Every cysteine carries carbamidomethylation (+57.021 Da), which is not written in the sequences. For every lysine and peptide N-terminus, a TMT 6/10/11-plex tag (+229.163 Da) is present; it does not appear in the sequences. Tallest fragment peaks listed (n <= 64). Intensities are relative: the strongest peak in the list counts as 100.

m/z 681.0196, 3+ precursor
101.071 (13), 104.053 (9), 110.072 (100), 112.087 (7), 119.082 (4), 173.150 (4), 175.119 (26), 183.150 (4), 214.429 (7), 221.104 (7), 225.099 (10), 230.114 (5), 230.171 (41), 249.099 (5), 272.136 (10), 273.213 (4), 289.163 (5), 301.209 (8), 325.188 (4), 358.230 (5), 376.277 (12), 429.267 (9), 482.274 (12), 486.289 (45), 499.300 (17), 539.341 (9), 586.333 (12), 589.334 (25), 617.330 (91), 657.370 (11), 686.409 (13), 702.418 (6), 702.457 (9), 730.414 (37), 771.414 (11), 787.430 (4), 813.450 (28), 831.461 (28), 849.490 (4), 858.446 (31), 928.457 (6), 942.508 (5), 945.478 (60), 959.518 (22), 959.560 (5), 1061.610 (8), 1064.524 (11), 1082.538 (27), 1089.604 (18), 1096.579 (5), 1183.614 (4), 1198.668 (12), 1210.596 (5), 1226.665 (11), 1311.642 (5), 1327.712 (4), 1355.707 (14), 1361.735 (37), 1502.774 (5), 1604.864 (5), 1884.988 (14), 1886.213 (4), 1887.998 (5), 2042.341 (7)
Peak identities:
m/z 101.071: imm. Q
m/z 104.053: imm. M
m/z 110.072: imm. H
m/z 112.087: imm. R-NH3
m/z 175.119: y1
m/z 225.099: int(HS)
m/z 230.114: int(TQ)
m/z 230.171: intact tag
m/z 272.136: y2-NH3
m/z 273.213: a1
m/z 289.163: y2
m/z 301.209: b1
m/z 325.188: int(PIN)
m/z 358.230: b2
m/z 429.267: b3
m/z 482.274: y4-NH3
m/z 486.289: b4
m/z 499.300: y4
m/z 586.333: y5
m/z 589.334: a5
m/z 617.330: b5
m/z 657.370: y6
m/z 702.418: a6
m/z 730.414: b6
m/z 771.414: y7
m/z 813.450: b7-H2O
m/z 831.461: b7
m/z 858.446: y8
m/z 928.457: y9-NH3
m/z 945.478: y9
m/z 959.518: b8
m/z 1064.524: y10-H2O
m/z 1082.538: y10
m/z 1096.579: b9
m/z 1183.614: b10
m/z 1210.596: y11
m/z 1311.642: y12
Peptide candidates:
1. AGAGMITQHSSNASPINR	0.99
PTMs: only the fixed ones; Precursor error: -0.2 ppm; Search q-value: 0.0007; Taxon: Homo sapiens

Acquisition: organism=Homo sapiens. Sample details: strain: iPSC line with NKX2-1 GFP and SFTPC tdTomato reporters; material: iPSC-derived alveolar epithelial type 2 cells; genotype: doxycycline-inducible KRAS G12D in AAVS1; extract: whole proteome; tmt mix: doxycycline vs vehicle. Enzymatic digestion was performed using trypsin. Mass spectrometer: Q Exactive HF-X. Where isotope peaks gave a fragment's charge, it was converted to its singly charged m/z.